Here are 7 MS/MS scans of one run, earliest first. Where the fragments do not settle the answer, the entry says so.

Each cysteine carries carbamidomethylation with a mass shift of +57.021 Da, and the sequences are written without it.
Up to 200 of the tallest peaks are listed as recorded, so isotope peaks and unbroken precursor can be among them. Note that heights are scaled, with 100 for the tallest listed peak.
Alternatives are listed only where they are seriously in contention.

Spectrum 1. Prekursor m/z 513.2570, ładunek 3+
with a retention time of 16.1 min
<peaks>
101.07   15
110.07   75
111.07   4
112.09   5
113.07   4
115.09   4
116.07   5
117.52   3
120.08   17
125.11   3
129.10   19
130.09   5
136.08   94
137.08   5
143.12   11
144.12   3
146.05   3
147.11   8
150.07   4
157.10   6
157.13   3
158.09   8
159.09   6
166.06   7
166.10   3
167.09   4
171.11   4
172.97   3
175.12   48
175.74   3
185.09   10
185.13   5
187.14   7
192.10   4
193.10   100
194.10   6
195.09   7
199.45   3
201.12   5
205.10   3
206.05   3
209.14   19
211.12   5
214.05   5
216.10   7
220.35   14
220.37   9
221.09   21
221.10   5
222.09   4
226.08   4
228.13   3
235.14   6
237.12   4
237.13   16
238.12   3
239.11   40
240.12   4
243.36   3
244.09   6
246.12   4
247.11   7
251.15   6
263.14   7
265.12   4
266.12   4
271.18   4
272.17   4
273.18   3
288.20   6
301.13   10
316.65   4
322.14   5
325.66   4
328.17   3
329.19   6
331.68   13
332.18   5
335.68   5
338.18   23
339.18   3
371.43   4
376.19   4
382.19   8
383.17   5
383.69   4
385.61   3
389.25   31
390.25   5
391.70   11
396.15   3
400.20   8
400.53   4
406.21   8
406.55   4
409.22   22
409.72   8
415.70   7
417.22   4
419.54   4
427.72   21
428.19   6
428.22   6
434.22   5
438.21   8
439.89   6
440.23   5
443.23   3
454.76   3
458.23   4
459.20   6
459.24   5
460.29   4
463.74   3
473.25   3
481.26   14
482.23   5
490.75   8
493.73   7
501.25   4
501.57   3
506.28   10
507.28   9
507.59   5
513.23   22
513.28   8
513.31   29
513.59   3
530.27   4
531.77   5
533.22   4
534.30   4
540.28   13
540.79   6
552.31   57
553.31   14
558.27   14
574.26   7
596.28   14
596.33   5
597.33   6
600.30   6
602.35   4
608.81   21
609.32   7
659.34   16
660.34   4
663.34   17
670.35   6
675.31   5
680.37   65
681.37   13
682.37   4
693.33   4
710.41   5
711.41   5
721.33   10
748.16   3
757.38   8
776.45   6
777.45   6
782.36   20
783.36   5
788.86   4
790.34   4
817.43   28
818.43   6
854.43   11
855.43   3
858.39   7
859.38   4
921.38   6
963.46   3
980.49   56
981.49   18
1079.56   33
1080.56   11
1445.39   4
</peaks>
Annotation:
175.12  y1
288.20  y2
389.25  y3
552.31  y4
680.37  y5
817.43  y6
409.22  y6++
980.49  y7
490.75  y7++
1079.56  y8
540.28  y8++
608.81  y9++
406.21  y9+++
659.34  y10++
439.89  y10+++
221.09  b2
322.14  b3
459.20  b4
558.27  b5
721.33  b6
858.39  b7
493.73  b8++
158.09  y1-NH3
271.18  y2-NH3
534.30  y4-H2O
663.34  y5-NH3
331.68  y5-H2O++
963.46  y7-NH3
482.23  y7-NH3++
531.77  y8-NH3++
600.30  y9-NH3++
193.10  a2
530.27  a5
693.33  a6
209.14  HV-CO internal
211.12  TH-CO internal
221.10  TH-H2O internal
235.14  VY-CO internal
237.12  YT-CO internal
237.13  HV internal
239.11  TH internal
247.11  YT-H2O internal
263.14  VY internal
265.12  YT internal
266.12  HQ internal
301.13  YH internal
338.18  THV internal
400.20  HVY internal
501.25  YTHV internal
101.07  imm Q
110.07  imm H
112.09  imm R-NH3
136.08  imm Y
111.07  imm H isotope
137.08  imm Y isotope
194.10  a2 isotope
240.12  TH internal isotope
332.18  y5-H2O++ isotope
339.18  THV internal isotope
390.25  y3 isotope
406.55  y9+++ isotope
409.72  y6++ isotope
440.23  y10+++ isotope
540.79  y8++ isotope
553.31  y4 isotope
609.32  y9++ isotope
681.37  y5 isotope
818.43  y6 isotope
981.49  y7 isotope
1080.56  y8 isotope
Top hit: GYTHVYHQYTIR
Chance of being right: 99%
Calculated mass: 1536.7474 Da
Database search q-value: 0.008

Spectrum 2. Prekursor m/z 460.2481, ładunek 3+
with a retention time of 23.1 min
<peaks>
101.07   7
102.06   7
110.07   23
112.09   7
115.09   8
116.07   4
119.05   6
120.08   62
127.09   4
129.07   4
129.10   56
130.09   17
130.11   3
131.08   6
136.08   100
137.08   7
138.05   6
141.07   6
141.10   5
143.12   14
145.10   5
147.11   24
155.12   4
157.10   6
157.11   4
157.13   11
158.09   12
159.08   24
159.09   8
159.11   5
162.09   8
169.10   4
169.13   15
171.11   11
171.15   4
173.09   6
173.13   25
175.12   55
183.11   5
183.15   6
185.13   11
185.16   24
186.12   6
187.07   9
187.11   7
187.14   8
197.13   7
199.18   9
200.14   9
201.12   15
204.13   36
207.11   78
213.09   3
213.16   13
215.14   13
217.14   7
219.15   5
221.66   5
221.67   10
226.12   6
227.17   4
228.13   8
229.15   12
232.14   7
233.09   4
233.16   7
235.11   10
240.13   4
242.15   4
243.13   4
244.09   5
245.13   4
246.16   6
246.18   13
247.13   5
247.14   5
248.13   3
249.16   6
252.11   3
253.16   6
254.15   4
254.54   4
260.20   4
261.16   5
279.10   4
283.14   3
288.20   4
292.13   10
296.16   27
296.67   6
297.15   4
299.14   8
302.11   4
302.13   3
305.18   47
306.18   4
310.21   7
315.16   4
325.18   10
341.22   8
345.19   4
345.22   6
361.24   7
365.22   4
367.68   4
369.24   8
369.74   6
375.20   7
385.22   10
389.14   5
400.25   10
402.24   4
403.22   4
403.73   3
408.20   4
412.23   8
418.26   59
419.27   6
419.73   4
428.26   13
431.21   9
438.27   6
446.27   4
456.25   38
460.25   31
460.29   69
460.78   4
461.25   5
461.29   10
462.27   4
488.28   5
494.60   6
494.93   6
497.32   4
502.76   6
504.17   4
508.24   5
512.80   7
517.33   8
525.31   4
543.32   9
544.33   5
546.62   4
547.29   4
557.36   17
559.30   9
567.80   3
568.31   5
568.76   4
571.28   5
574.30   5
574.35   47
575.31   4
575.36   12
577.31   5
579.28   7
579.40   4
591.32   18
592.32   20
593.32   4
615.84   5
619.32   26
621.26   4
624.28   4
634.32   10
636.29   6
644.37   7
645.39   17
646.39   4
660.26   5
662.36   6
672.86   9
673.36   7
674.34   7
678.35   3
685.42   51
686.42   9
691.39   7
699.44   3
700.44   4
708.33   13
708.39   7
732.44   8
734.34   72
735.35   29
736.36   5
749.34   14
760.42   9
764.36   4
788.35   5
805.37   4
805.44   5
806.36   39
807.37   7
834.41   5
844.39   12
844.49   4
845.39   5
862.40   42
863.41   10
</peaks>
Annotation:
147.11  y1
204.13  y2
305.18  y3
418.26  y4
517.33  y5
574.35  y6
645.39  y7
760.42  y8
385.22  b3
456.25  b4
619.32  b5
734.34  b6
367.68  b6++
862.40  b8
129.10  y1-H2O
130.09  y1-NH3
186.12  y2-H2O
187.11  y2-NH3
400.25  y4-H2O
201.12  y4-NH3++
253.16  b2-NH3
127.09  b2-NH3++
788.35  b7-NH3
844.39  b8-H2O
428.26  a4
591.32  a5
834.41  a8
460.25  precursor+++
228.13  AGV internal
244.09  DAG internal
341.22  AGVL internal
112.09  imm R-NH3
136.08  imm Y
130.11  y1-H2O isotope
137.08  imm Y isotope
306.18  y3 isotope
419.27  y4 isotope
575.36  y6 isotope
646.39  y7 isotope
735.35  b6 isotope
736.36  b6 2nd isotope
845.39  b8-H2O isotope
863.41  b8 isotope
Top hit: LRN(deam)AYDAGVLTGK
Chance of being right: 98%
Calculated mass: 1377.7252 Da
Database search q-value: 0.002

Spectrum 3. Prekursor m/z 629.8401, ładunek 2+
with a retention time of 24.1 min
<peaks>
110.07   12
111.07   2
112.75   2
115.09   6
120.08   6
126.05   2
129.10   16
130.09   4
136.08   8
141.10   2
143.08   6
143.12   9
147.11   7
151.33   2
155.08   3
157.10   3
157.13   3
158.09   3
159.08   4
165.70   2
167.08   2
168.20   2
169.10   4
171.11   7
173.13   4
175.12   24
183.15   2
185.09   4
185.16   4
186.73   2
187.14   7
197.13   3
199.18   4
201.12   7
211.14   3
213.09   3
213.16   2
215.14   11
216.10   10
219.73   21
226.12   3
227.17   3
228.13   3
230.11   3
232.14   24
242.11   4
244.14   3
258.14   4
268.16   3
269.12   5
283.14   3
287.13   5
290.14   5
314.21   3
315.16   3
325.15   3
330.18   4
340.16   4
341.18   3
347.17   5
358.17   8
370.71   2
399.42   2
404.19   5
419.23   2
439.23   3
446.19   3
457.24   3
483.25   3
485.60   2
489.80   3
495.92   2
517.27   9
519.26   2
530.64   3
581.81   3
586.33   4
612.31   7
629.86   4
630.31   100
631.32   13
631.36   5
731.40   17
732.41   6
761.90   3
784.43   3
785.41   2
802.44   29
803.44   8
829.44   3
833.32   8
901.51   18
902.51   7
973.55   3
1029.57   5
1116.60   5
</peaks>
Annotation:
175.12  y1
290.14  y2
404.19  y3
517.27  y4
731.40  y6
802.44  y7
901.51  y8
1029.57  y10
1116.60  y11
143.08  b2
230.11  b3
287.13  b4
358.17  b5
457.24  b6
158.09  y1-NH3
784.43  y7-H2O
785.41  y7-NH3
269.12  b4-H2O
340.16  b5-H2O
439.23  b6-H2O
115.09  a2
330.18  a5
216.10  ASG internal
228.13  GAV internal
315.16  SGAV internal
732.41  y6 isotope
803.44  y7 isotope
902.51  y8 isotope
Top hit: AASGAVATIINN(deam)R
Chance of being right: 98%
Calculated mass: 1257.6677 Da
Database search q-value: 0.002

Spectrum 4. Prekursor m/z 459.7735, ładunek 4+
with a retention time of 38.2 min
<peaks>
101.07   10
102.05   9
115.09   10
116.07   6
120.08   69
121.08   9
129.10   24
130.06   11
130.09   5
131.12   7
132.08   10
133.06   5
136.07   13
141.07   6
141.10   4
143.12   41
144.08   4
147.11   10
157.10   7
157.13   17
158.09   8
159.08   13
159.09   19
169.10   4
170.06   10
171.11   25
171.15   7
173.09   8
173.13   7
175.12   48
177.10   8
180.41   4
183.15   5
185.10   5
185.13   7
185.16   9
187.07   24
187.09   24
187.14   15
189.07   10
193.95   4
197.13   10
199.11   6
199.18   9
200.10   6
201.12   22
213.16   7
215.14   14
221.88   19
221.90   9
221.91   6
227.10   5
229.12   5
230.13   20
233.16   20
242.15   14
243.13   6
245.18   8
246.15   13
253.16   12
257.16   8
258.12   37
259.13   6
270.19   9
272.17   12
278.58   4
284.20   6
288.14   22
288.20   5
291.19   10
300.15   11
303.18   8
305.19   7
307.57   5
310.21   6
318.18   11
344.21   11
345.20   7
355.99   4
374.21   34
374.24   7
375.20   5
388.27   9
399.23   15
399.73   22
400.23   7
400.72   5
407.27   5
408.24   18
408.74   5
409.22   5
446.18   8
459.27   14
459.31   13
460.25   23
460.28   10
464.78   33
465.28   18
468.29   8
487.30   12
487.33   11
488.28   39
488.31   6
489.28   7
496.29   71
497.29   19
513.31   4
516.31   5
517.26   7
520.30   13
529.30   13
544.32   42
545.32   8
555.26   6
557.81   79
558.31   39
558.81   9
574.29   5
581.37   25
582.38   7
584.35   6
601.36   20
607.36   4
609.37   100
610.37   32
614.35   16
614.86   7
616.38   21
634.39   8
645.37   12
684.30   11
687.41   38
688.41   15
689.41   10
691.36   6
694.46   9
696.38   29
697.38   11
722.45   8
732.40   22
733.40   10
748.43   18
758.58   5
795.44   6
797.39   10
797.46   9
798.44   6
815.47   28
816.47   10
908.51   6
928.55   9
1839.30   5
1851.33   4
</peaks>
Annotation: nothing assigned
Top hit: unassigned

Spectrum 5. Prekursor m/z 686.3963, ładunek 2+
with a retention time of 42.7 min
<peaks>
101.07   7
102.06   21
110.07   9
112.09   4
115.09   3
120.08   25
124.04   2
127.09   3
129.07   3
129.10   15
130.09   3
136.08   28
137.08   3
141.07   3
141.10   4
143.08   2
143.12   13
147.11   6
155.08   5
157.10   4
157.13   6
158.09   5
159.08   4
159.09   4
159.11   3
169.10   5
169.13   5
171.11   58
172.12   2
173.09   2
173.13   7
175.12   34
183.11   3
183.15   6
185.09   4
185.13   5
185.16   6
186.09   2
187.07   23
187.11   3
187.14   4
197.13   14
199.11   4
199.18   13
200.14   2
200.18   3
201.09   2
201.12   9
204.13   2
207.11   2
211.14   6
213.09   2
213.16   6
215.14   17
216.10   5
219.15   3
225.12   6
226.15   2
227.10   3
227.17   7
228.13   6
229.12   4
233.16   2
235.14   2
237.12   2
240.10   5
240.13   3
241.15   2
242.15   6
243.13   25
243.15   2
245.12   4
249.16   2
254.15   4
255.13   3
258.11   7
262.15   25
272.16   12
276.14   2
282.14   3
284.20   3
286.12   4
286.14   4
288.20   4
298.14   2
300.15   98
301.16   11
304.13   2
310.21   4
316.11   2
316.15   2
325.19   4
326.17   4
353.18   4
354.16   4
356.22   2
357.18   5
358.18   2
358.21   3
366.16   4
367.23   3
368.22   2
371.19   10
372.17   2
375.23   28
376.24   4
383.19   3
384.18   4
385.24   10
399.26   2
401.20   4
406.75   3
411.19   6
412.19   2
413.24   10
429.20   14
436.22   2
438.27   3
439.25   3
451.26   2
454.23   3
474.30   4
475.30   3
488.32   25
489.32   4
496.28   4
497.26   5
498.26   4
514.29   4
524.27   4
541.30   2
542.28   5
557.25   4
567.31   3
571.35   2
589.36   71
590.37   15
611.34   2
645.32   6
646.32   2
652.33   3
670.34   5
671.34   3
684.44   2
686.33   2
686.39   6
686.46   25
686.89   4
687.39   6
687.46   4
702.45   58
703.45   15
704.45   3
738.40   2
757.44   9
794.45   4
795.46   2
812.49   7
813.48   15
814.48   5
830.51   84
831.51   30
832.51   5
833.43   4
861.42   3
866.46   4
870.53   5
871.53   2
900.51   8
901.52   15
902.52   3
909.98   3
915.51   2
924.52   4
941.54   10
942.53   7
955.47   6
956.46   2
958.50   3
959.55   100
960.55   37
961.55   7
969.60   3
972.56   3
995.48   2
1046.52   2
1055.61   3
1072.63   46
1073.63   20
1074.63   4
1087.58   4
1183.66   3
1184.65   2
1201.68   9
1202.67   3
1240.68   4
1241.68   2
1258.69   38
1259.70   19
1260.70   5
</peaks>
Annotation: nothing assigned
Top hit: unknown

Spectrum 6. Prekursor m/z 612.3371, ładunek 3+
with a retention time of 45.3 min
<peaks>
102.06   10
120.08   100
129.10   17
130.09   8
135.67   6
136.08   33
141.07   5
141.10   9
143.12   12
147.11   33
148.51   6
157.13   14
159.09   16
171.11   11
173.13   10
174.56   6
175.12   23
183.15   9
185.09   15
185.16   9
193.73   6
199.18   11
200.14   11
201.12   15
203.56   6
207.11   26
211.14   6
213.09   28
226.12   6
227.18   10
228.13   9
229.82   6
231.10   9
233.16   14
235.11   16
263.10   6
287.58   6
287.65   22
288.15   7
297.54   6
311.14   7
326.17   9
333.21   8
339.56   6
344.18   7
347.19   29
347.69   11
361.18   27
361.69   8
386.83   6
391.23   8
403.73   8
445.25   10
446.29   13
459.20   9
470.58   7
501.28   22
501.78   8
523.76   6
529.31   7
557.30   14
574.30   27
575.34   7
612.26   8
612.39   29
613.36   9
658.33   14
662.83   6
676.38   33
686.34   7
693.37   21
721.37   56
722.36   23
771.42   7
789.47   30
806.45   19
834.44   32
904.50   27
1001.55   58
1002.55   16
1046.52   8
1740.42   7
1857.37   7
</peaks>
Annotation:
147.11  y1
333.21  y3
446.29  y4
575.34  y5
676.38  y6
789.47  y7
904.50  y8
1001.55  y9
501.28  y9++
445.25  b4
574.30  b5
287.65  b5++
721.37  b6
361.18  b6++
834.44  b7
1046.52  b9
523.76  b9++
129.10  y1-H2O
130.09  y1-NH3
693.37  a6
806.45  a7
173.13  LS-CO internal
183.15  PL-CO internal
185.09  PD-CO internal
201.12  LS internal
211.14  PL internal
213.09  PD internal
231.10  TE internal
326.17  LPD internal
344.18  LTE internal
102.06  imm E
120.08  imm F
288.15  b5++ isotope
361.69  b6++ isotope
501.78  y9++ isotope
722.36  b6 isotope
1002.55  y9 isotope
Top hit: PPLHEFLPDLTELSVK
Chance of being right: 99%
Calculated mass: 1833.9877 Da
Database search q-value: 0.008

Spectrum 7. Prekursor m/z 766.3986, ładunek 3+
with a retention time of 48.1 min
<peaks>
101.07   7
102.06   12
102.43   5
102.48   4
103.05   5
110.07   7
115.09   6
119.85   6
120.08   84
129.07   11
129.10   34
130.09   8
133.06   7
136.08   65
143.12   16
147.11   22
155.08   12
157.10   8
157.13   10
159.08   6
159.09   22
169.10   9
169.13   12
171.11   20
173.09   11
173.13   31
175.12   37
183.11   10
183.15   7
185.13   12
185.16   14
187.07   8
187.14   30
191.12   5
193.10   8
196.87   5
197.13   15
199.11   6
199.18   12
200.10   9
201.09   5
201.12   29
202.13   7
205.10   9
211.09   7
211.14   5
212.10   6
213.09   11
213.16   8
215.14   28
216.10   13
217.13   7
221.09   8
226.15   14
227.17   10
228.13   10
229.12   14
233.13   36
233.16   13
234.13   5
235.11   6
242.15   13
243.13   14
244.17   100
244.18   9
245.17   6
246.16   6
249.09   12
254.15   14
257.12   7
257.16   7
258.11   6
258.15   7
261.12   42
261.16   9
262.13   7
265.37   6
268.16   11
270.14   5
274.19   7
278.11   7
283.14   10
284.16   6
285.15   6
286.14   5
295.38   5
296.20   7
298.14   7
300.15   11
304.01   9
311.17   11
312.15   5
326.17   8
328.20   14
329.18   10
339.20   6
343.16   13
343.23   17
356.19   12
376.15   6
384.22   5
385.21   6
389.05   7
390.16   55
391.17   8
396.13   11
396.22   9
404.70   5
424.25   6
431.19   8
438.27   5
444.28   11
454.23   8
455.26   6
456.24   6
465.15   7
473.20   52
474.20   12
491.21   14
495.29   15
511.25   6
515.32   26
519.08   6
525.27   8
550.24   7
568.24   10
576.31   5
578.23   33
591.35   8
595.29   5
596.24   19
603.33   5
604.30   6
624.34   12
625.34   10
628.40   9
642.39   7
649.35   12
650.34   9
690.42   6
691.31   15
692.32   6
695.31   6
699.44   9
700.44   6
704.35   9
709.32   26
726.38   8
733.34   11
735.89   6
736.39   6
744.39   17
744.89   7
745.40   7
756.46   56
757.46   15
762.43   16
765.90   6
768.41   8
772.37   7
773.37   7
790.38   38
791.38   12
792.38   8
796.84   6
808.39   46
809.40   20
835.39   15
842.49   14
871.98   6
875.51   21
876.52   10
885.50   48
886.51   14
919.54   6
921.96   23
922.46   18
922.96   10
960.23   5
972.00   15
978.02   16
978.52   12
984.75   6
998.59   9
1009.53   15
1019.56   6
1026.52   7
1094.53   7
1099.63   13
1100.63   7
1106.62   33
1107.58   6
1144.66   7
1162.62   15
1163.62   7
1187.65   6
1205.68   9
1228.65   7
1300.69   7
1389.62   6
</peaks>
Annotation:
175.12  y1
919.54  y8
1162.62  y11
650.34  y12++
921.96  y17++
129.07  b2
200.10  b3
257.12  b4
356.19  b5
455.26  b6
101.07  a2
328.20  a5
110.07  imm H
136.08  imm Y
922.46  y17++ isotope
922.96  y17++ 2nd isotope
1163.62  y11 isotope
Top hit: AGAGVVPDLMSHGADLAQYIVGR
Chance of being right: 20%
Alternatives: AGAGVVPDLMSHGAD(me)LAQYVVGR (confidence 15%)

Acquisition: Recorded for this sample: organism: Homo sapiens; material: ancient dental calculus; protein fraction: insoluble (GuHCl). The enzyme used for digestion was trypsin.